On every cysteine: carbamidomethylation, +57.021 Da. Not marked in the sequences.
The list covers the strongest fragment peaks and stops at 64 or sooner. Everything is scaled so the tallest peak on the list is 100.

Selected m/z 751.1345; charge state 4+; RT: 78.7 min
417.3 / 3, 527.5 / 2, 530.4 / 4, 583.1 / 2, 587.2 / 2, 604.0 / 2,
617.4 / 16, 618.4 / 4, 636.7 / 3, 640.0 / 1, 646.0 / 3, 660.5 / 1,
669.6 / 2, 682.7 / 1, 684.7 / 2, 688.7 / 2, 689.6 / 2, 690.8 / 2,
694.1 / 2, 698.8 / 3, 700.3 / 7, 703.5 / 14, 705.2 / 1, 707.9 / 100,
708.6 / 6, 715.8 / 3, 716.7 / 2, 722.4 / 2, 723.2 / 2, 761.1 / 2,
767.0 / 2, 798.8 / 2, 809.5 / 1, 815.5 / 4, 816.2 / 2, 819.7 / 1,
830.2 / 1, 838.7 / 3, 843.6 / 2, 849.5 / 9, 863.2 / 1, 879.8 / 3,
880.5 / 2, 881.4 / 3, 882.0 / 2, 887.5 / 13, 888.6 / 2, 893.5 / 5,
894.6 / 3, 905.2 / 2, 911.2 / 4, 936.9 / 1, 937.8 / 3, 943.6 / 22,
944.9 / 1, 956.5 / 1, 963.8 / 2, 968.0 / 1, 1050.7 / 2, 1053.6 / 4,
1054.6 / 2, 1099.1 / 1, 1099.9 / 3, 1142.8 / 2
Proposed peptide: SSPANTCSPEVIHLKDIVCYLSLLER
Match confidence: 0.99
Molecular formula: C130H213N35O42S2; Calculated monoisotopic mass: 3000.5049 Da; Precursor mass error: +1.3 ppm; Measured neutral mass: 3000.509 Da
Peak labels:
417.3 / 3 y3, 527.5 / 2 y8^2, 530.4 / 4 y4, 583.1 / 2 n/a, 587.2 / 2 n/a, 604.0 / 2 n/a,
617.4 / 16 y5, 618.4 / 4 y5 iso1, 636.7 / 3 n/a, 640.0 / 1 n/a, 646.0 / 3 n/a, 660.5 / 1 n/a,
669.6 / 2 n/a, 682.7 / 1 n/a, 684.7 / 2 n/a, 688.7 / 2 n/a, 689.6 / 2 n/a, 690.8 / 2 n/a,
694.1 / 2 n/a, 698.8 / 3 n/a, 700.3 / 7 b7-H2O, 703.5 / 14 n/a, 705.2 / 1 n/a, 707.9 / 100 n/a,
708.6 / 6 n/a, 715.8 / 3 n/a, 716.7 / 2 n/a, 722.4 / 2 n/a, 723.2 / 2 n/a, 761.1 / 2 n/a,
767.0 / 2 n/a, 798.8 / 2 n/a, 809.5 / 1 n/a, 815.5 / 4 n/a, 816.2 / 2 n/a, 819.7 / 1 n/a,
830.2 / 1 n/a, 838.7 / 3 n/a, 843.6 / 2 n/a, 849.5 / 9 y21^3, 863.2 / 1 n/a, 879.8 / 3 n/a,
880.5 / 2 n/a, 881.4 / 3 n/a, 882.0 / 2 n/a, 887.5 / 13 y22^3, 888.6 / 2 n/a, 893.5 / 5 y7,
894.6 / 3 y7 iso1, 905.2 / 2 n/a, 911.2 / 4 n/a, 936.9 / 1 n/a, 937.8 / 3 n/a, 943.6 / 22 y24^3 or b25^3,
944.9 / 1 n/a, 956.5 / 1 n/a, 963.8 / 2 n/a, 968.0 / 1 n/a, 1050.7 / 2 n/a, 1053.6 / 4 y8,
1054.6 / 2 y8 iso1, 1099.1 / 1 n/a, 1099.9 / 3 n/a, 1142.8 / 2 n/a

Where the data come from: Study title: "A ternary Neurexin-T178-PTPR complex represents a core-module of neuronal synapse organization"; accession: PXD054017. The study covers Mus musculus and Rattus norvegicus. Digest: trypsin. Expect fragment mass errors of up to 0.5 m/z.